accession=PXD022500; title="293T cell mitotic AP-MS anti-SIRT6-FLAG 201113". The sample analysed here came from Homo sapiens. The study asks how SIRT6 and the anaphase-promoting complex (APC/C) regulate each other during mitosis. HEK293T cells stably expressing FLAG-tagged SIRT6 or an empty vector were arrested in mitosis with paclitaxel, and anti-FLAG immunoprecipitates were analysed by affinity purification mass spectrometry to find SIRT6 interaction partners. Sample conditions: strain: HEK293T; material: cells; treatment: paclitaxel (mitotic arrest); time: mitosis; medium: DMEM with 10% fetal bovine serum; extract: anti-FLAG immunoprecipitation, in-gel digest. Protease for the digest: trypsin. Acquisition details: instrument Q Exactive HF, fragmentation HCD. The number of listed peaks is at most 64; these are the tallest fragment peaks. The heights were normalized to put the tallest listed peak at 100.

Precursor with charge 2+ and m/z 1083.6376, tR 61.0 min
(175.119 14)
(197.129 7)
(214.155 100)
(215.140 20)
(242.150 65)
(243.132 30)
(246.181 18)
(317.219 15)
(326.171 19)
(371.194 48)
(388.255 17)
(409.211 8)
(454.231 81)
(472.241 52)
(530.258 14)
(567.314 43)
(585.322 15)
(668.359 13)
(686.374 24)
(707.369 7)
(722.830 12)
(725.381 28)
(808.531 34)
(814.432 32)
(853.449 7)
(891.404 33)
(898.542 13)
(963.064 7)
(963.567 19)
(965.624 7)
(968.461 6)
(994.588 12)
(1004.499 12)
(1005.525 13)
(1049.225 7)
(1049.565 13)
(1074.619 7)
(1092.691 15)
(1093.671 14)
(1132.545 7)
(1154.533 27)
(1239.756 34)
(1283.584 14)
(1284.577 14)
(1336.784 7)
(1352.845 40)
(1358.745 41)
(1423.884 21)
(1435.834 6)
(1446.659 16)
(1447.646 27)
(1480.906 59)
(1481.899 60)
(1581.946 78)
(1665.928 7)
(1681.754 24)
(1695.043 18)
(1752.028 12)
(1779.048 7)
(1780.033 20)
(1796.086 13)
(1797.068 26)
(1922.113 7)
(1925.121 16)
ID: [Carbamidomethyl]-ALETLTGALFQRPPLIAAVK
Assignment confidence: 0.75
Could also be: something unlisted, 0.25
Measured neutral mass: 2165.261 Da
Fragment annotation: y_2 +VK 246.18; y_3 +A 317.22; y_4 +A 388.26; y_8 808.53; y_10 +QR 1092.69; y_11 +F 1239.76; y_12 +L 1352.85; y_13 +A 1423.88; y_14 +G 1480.91; y_15 +T 1581.95; y_16 +L 1695.04; y_17 +T 1796.09; y_17(2+) 898.54; y_18 +E 1925.12; y_18(2+) 963.06; b_2 +[Carbamidomethyl]-AL 242.15; b_3 +E 371.19; b_4 +T 472.24; b_5 +L 585.32; b_6 +T 686.37; b_8 +GA 814.43; b_12 1358.75; b_15 +PPL 1665.93; b_4-18 454.23; b_5-18 567.31; b_6-18 668.36; b_7-18 725.38; a_2 214.16; p-18(2+) 1074.62; int TL-18 197.13; int TL 215.14; int LE 243.13; y_14 iso1 1481.90